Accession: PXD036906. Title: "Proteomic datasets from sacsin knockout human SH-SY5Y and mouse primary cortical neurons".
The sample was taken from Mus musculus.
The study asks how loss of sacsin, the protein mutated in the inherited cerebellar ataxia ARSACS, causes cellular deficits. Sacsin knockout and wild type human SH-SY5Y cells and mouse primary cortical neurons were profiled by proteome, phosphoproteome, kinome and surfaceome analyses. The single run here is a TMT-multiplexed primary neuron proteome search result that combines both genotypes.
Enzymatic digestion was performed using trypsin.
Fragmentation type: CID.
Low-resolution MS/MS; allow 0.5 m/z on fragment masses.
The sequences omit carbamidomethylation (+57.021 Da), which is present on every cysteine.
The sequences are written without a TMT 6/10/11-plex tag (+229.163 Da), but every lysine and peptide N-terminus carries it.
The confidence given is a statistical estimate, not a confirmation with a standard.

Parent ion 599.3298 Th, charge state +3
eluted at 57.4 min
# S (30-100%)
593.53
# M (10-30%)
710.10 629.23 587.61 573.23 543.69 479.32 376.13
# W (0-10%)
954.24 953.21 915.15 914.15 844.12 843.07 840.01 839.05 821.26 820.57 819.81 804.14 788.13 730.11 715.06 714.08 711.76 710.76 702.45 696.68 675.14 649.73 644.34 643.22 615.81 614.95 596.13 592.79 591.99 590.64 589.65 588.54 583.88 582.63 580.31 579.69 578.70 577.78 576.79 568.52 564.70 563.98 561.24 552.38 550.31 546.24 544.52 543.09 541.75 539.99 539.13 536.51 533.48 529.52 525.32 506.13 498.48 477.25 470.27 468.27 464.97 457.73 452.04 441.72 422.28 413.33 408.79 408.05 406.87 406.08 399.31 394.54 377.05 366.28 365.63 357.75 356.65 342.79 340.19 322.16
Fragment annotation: 376.13 = y1, 377.05 = y1 13C, 477.25 = y6²⁺, 479.32 = b6²⁺, 506.13 = b2, 539.13 = y2, 539.99 = y2 13C, 543.69 = b7²⁺, 593.53 = p-H2O³⁺, 596.13 = y3, 629.23 = b9²⁺, 643.22 = b3, 644.34 = b3 13C, 710.10 = y4, 710.76 = b10²⁺, 730.11 = b4, 953.21 = y6, 954.24 = y6 13C
Peptide candidates:
* LYHSINENGYK [near certain, 99%]
Modified residues: only the fixed ones; Explained intensity: 50%; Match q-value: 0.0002; Protein: Phosphatidate phosphatase LPIN2 (Lpin2, Q99PI5); Organism: Mus musculus; Order not shown by the fragments: L1-Y2